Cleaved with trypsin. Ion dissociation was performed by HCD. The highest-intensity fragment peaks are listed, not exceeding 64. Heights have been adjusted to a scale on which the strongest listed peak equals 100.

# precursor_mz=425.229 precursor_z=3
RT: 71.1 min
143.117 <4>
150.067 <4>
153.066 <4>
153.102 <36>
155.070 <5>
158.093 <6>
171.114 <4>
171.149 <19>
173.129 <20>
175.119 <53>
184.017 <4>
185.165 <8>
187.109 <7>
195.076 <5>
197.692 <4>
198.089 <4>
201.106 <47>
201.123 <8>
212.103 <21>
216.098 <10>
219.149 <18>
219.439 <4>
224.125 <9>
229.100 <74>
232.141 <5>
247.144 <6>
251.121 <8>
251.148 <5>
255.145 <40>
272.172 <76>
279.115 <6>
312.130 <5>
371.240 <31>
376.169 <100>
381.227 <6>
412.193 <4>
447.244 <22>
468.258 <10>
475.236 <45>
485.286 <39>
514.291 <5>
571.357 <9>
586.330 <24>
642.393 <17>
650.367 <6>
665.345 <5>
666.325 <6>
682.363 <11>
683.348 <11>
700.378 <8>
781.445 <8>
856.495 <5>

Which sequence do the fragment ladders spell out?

The neutral mass calculated from the precursor m/z 425.229 and charge 3+ is 1272.665 Da.

Series: y; read from: C-terminus; start: water plus a proton (19.018):
y1 175.119: +156.101 = R
y2 272.172: +97.053 = P
y3 371.240: +99.068 = V
y4 485.286: +114.046 = N
y5 586.330: +101.044 = T
y6 700.378: +114.048 = N
Subtract the last y ion from the whole peptide (MH+): 573.29 = a gap, left open

Stepping through the b ions from the N-terminus, beginning from a proton (1.007):
b2 229.100: +228.093 = a gap that could be D + L/I, or E + V, or M + P, or N + N
b3 376.169: +147.069 = F
b4 475.236: +99.067 = V

The complement of y 700.378 lies 99.07 from b 475.236: V

Partial sequence: (228.093 Da)FVVNTNVPR.

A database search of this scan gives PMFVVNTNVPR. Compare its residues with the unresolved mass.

Gap 228.093 -> PM (228.093)
The peptide's calculated mass is 1272.665 Da.

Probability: 99%
Fragment annotation:
175.119 → y1
272.172 → y2
371.240 → y3
485.286 → y4
586.330 → y5
700.378 → y6
229.100 → b2
376.169 → b3
475.236 → b4
158.093 → y1-17
255.145 → y2-17
468.258 → y4-17
682.363 → y6-18
683.348 → y6-17
514.291 → y9-18(2+)
201.106 → a2
447.244 → a4
198.089 → internal-NT-18
216.098 → internal-NT
219.149 → internal-FV-28
247.144 → internal-FV
251.121 → internal-MF-28
279.115 → internal-MF